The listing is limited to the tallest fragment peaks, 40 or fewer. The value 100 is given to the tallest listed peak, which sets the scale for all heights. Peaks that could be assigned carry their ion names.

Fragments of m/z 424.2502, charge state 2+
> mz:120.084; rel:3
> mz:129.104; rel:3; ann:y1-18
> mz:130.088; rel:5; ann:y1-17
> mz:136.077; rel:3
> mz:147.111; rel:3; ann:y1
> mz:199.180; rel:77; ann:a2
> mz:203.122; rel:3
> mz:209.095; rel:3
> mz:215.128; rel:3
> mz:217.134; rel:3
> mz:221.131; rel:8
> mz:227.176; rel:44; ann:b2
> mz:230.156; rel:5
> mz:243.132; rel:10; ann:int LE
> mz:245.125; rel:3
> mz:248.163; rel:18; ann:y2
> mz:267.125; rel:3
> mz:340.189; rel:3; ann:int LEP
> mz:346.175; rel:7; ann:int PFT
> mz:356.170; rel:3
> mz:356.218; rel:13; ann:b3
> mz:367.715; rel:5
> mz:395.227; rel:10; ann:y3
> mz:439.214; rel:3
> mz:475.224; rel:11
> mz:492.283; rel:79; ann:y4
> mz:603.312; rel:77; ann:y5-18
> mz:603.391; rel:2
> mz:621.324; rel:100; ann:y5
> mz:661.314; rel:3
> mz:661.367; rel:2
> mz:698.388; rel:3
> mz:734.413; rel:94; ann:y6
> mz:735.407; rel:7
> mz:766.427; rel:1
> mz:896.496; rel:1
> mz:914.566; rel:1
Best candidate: LLEPFTK
Est. probability: 0.99
Modifications: none; Elemental formula: C41H66N8O11; Cleavages seen: 6 of 6; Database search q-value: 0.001; Measured neutral mass: 846.486 Da; Order not fixed by the main ion series: none

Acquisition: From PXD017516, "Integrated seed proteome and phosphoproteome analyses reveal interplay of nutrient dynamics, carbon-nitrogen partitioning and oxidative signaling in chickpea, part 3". Sample organism: Cicer arietinum. The proteins had been digested by trypsin. The instrument used was TripleTOF 6600.